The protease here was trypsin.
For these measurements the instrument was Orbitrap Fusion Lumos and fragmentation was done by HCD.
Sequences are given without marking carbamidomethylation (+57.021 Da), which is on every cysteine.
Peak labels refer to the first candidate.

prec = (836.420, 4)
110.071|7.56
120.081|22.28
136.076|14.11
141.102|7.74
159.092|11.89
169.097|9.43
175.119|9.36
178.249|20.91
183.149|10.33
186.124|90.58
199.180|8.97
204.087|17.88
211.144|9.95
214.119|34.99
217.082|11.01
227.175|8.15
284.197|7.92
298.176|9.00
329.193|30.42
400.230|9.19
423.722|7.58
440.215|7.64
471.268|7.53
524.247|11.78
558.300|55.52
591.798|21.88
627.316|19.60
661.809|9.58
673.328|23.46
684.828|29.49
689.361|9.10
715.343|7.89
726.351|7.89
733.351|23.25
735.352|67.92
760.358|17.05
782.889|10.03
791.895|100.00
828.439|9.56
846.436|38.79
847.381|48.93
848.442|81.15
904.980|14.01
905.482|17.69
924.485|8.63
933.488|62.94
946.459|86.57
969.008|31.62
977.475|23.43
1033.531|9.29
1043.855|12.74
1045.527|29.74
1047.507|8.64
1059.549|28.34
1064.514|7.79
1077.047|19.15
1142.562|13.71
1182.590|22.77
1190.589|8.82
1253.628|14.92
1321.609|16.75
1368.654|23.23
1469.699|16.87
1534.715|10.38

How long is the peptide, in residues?
34 residues.

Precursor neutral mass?
The calculation (m/z − 1.00728) × 4 returns 3341.651 Da.

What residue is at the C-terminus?
It is arginine (R).

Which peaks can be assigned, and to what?
ion	m/z
y1	175.119
y3	329.193
y4	400.230
y5	471.268
y6	558.300
y7	673.328
y8	760.358
y11	1045.527
y12	1182.590
y12(2+)	591.798
y13	1253.628
y13(2+)	627.316
y14	1368.654
y14(2+)	684.828
y15	1469.699
y15(2+)	735.352
y16(2+)	791.895
y17(2+)	848.442
y18(2+)	904.980
y19(2+)	933.488
y20(2+)	969.008
y21(2+)	1033.531
y21(3+)	689.361
y22(2+)	1077.047
y23(2+)	1142.562
y32(3+)	1043.855
b2	214.119
b10	946.459
b11	1059.549
b12	1190.589
b16	1534.715
y15-H2O(2+)	726.351
y16-H2O(2+)	782.889
y19-H2O(2+)	924.485
a2	186.124
int(AP-CO)	141.102
int(AP)	169.097
int(PL-CO)	183.149
int(LI-CO)	199.180
int(PL)	211.144
int(SE)	217.082
int(LI)	227.175
int(GLI)	284.197
int(PLS)	298.176
Imm-H	110.071
Imm-F	120.081
y18(2+) 13C	905.482

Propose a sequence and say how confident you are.
#1 NVPLSSGSGFIMSEAGLIITN[Deamidated]AHVVSSN[Deamidated]SAAPGR (99%)

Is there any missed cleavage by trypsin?
Zero.

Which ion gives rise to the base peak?
m/z 791.895 = y16(2+); the last 16 residues (ITNAHVVSSNSAAPGR), charge 2+.

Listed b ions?
b2, b10, b11, b12 and b16.

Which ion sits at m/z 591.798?
mz=591.798; ion=y12(2+); description=the last 12 residues (HVVSSNSAAPGR), charge 2+